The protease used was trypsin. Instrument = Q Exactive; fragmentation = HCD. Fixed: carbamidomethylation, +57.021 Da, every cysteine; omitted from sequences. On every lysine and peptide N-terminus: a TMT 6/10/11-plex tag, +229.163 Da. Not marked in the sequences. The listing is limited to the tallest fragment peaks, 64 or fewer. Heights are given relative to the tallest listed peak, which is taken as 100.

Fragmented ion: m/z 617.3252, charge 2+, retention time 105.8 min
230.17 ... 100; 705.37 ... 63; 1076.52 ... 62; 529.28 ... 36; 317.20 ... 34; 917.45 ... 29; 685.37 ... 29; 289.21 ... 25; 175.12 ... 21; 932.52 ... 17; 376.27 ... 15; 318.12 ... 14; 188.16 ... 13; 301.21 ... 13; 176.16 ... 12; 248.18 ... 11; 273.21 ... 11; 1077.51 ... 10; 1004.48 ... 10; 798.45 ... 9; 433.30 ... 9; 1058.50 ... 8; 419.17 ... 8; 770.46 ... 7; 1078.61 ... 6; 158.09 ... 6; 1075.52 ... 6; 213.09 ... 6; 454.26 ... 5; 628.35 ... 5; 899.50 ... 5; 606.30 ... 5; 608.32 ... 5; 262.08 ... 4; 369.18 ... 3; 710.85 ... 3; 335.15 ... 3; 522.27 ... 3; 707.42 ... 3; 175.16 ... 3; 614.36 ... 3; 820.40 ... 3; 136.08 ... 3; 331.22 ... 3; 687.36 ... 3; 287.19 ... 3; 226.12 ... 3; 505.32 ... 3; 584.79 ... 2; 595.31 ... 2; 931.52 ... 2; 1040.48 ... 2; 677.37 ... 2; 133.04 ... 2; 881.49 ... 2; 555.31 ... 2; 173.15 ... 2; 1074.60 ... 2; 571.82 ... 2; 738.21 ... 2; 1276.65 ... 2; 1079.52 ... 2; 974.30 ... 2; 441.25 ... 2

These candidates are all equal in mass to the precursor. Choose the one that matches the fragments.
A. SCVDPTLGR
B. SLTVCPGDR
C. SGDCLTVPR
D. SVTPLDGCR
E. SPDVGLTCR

Answer E: SPDVGLTCR.

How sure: confident, 99%
Annotation:
175.12 y1
335.15 y2
606.30 y5
705.37 y6
820.40 y7
917.45 y8
317.20 b1
529.28 b3
628.35 b4
685.37 b5
798.45 b6
899.50 b7
158.09 y1-NH3
318.12 y2-NH3
419.17 y3-NH3
687.36 y6-H2O
881.49 b7-H2O
289.21 a1
770.46 a6
608.32 prec-H2O²⁺
213.09 int PD
262.08 int TC
369.18 int PDVG
133.04 Imm-C(cam)
230.17 whole tag